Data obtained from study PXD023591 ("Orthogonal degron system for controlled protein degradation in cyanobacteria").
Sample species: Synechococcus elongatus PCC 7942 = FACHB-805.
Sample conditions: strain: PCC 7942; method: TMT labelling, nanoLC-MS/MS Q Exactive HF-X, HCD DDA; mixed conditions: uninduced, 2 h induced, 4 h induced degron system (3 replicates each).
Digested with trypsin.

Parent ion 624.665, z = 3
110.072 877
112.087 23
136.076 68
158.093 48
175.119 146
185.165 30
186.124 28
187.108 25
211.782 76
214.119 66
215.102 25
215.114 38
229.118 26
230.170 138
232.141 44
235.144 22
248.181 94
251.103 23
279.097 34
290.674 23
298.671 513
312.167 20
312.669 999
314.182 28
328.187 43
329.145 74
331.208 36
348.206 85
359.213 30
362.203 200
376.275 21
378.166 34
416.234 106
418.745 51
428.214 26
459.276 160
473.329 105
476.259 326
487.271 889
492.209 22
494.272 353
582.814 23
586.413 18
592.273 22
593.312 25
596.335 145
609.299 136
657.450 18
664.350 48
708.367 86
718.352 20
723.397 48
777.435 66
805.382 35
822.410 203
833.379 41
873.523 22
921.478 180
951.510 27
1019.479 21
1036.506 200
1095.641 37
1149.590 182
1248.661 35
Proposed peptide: (tmt)-EGAHVLDVNVDYVGR, 99%
Elemental formula: C79[13C]4H131N22[15N]O26; Explained intensity: 81%; Bonds covered: 14 of 14; Order taken from the database: none
Ions assigned:
immonium H	110.072
immonium R-17	112.087
immonium Y	136.076
y1-17	158.093
y1	175.119
int(VN-28)	186.124
int(DV-28)	187.108
int(VN)	214.119
int(DV)	215.102
y2-17	215.114
int(LD)	229.118
whole tag	230.170
y2	232.141
int(DY-28)	251.103
int(DY)	279.097
b4^2	312.669
y3-17	314.182
int(VLD)	328.187
int(DVN)	329.145
y3	331.208
b1	359.213
b5^2	362.203
int(VDY)	378.166
b2	416.234
b6^2	418.745
int(DVNV)	428.214
a3	459.276
b7^2	476.259
b3	487.271
int(NVDY)	492.209
y4	494.272
b9^2	582.814
y5-17	592.273
y5	609.299
y6	708.367
b5	723.397
y7-17	805.382
y7	822.410
y8	921.478
b7	951.510
y9-17	1019.479
y9	1036.506
y10	1149.590
y11	1248.661
Probably co-isolated: (tmt)-FSEALPK(tmt) (2+), giving y1 376.275, y2 473.329, y3 586.413, b3 593.312, y4 657.450, b4 664.350, b5 777.435, y6 873.523